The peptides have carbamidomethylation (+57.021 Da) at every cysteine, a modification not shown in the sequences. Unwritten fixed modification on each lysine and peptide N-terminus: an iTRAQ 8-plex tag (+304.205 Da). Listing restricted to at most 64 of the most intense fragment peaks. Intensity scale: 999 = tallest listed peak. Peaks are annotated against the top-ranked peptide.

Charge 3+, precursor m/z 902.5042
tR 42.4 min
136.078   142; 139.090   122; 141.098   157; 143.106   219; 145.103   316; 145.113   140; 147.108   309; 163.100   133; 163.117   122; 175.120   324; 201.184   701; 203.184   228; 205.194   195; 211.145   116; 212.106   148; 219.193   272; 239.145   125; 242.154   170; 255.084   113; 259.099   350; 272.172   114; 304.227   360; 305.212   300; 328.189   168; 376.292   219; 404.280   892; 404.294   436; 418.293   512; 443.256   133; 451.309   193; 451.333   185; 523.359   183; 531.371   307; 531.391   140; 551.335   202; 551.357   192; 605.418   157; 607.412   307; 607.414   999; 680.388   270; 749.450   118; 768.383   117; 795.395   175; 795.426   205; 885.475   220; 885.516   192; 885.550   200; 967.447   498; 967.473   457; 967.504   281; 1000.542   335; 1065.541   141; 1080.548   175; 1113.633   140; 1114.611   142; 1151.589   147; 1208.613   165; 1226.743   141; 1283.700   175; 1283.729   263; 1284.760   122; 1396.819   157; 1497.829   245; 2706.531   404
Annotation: 607.414 is y2; 404.280 is b1; 967.473 is b6; 1000.542 is y5; 175.120 is y1; 305.212 is tag ion; 680.388 is b3; 1283.729 is y8; 1497.829 is y10; 376.292 is a1; 795.426 is b4; 551.357 is b2; 885.516 is y4; 523.359 is a2; 1080.548 is b7; 1208.613 is b8; 1396.819 is y9; 1151.589 is y17++; 136.078 is imm. Y; 1113.633 is y6; 443.256 is y4++
Best candidate: VFEDGDLQTLGLLDYDKR 99%
Mods: only the fixed ones; Molecular formula: C107[13C]14H193N29[15N]2O38; Theoretical neutral mass: 2704.4533 Da; Error: +13.8 ppm; Protein: carotenoid 9,10-dioxygenase (Ahy_B08g089822, A0A444XYY6); Organism: Arachis hypogaea; Order not shown by the fragments: G5-D6, G11-L12, Y15-D16

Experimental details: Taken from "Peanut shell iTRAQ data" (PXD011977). Organism of origin: Arachis hypogaea. Enzyme: trypsin. The mass spectrometer was TripleTOF 5600.